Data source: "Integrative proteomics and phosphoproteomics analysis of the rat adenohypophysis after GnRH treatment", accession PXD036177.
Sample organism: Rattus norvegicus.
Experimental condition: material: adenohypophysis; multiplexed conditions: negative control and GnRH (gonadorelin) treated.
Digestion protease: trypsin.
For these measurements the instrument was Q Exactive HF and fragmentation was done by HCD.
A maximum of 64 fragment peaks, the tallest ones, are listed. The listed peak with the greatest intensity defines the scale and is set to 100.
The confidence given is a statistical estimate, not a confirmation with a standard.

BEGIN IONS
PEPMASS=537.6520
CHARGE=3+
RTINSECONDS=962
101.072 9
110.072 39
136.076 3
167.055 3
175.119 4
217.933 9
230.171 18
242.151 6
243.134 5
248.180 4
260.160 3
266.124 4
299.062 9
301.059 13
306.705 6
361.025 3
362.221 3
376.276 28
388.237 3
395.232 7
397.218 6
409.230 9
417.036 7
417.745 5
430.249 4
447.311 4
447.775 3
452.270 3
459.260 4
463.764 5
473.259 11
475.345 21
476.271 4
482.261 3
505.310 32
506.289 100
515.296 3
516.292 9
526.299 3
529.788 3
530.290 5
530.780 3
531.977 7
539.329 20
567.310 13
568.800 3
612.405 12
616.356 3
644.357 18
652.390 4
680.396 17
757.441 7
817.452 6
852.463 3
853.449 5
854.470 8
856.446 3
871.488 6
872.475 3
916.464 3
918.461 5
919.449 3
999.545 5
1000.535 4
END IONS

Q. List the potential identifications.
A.
1) [+229.1629]-ASQQINQHVK[+229.1629], probability 0.99

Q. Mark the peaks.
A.
* 376.276 = y1 +K[+229.1629]
* 475.345 = y2 +V
* 612.405 = y3 +H
* 306.705 = y3++
* 388.237 = b2 +[+229.1629]-AS
* 516.292 = b3 +Q
* 644.357 = b4 +Q
* 757.441 = b5 +I
* 871.488 = b6 +N
* 999.545 = b7 +Q
* 568.800 = b8++ +H
* 362.221 = y4-NH3++
* 531.977 = precursor-NH3+++
* 101.072 = immonium Q
* 110.072 = immonium H
* 230.171 = cleaved tag